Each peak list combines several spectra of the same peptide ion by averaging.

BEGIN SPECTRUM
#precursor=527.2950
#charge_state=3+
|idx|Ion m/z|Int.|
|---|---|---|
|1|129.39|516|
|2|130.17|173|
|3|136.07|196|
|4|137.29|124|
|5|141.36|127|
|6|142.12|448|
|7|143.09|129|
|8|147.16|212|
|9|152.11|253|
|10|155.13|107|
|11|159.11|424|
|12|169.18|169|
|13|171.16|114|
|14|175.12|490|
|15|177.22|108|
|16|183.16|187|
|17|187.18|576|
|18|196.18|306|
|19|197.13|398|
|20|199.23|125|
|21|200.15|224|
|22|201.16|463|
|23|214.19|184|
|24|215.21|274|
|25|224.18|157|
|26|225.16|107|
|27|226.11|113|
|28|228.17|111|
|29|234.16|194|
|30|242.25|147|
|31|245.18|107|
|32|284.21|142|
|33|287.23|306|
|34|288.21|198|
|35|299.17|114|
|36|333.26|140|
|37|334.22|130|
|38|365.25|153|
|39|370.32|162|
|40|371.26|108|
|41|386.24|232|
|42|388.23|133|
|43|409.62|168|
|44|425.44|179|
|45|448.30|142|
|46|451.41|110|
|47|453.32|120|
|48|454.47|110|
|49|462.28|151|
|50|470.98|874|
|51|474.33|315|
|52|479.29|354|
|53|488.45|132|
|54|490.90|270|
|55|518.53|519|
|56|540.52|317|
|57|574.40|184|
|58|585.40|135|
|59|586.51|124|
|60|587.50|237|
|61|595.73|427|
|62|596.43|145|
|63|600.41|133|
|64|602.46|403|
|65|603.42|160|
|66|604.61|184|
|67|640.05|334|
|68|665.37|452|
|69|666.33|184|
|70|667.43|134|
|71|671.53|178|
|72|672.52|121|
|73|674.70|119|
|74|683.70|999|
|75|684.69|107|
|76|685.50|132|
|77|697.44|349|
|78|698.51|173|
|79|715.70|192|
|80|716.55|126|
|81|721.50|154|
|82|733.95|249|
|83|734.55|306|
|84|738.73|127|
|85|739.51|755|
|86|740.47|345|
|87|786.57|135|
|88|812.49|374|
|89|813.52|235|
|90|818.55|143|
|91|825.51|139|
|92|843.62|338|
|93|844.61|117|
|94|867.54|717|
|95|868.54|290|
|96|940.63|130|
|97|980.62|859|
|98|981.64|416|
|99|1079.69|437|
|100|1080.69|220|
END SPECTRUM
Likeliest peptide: LTSAQVLQHQWLR
Confidence in the match: firm
Lower-ranked matches: none
Monoisotopic mass: 1578.8631 Da; Explained intensity: 38%; Bonds covered: 11 of 12; Protein's organism: Zea mays; Order not shown by the fragments: W11-L12
Assignments: W immonium 159.11, y_1+ 175.12, a_2+ 187.18, b_2+ 215.21, b_3-H2O+ 284.21, y_3+ 474.33, y_7++ 490.90, y_8++ 540.52, y_4-NH3+ 585.40, b_6+ 600.41, y_4+ 602.46, y_4+ isotope 603.42, y_9++ 604.61, y_10++ 640.05, y_11++ 683.70, y_5-H2O+ 721.50, y_12++ 733.95, y_5+ 739.51, y_5+ isotope 740.47, y_6+ 867.54, y_6+ isotope 868.54, y_7+ 980.62, y_7+ isotope 981.64, y_8+ 1079.69, y_8+ isotope 1080.69

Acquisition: Taxon: Zea mays. Fragmentation by HCD. Fragment m/z values are accurate only to about 0.5.